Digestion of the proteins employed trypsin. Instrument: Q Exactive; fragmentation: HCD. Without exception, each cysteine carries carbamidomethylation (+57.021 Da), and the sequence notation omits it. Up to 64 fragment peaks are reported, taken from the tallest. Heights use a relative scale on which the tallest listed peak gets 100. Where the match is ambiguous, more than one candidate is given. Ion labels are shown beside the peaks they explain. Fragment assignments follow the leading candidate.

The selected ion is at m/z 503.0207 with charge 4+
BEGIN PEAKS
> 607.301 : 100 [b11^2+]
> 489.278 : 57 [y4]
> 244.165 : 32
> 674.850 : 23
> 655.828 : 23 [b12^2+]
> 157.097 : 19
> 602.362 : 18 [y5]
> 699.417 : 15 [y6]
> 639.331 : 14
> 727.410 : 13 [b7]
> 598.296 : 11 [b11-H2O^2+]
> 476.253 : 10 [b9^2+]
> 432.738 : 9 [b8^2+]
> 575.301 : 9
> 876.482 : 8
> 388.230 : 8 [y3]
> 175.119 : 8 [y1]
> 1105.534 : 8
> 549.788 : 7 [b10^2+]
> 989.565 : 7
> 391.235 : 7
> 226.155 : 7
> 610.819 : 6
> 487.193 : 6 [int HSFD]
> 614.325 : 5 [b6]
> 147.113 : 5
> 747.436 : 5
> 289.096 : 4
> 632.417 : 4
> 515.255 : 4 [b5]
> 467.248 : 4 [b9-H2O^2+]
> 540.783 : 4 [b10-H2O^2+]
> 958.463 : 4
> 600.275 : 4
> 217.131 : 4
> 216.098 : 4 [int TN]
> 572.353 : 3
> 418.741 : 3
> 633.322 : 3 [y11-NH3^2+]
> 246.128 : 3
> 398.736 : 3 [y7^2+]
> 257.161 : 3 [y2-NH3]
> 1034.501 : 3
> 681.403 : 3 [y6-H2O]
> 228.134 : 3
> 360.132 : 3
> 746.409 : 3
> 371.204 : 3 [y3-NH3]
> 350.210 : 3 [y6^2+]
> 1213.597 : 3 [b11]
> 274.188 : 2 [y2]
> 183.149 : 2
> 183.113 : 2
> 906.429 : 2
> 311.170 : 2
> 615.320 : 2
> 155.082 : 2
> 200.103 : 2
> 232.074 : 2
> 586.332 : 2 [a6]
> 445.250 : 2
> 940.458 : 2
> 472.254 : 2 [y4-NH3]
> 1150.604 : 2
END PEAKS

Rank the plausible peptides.
1) DRGSVVLHSFDPPITNVR - very high

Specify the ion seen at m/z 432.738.
The peak at m/z 432.738 is b8^2+: the first 8 residues (DRGSVVLH), charge 2+.

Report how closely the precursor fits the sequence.
m/z calculated: 503.0195. Resulting error: +2.3 ppm.

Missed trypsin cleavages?
The missed-cleavage count is 1, with no cut after R2.

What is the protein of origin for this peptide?
Uncharacterized protein (NEMVEDRAFT_v1g247592, A7SV43), residues 1081 to 1098 (not unique: other genes encoding it, 1).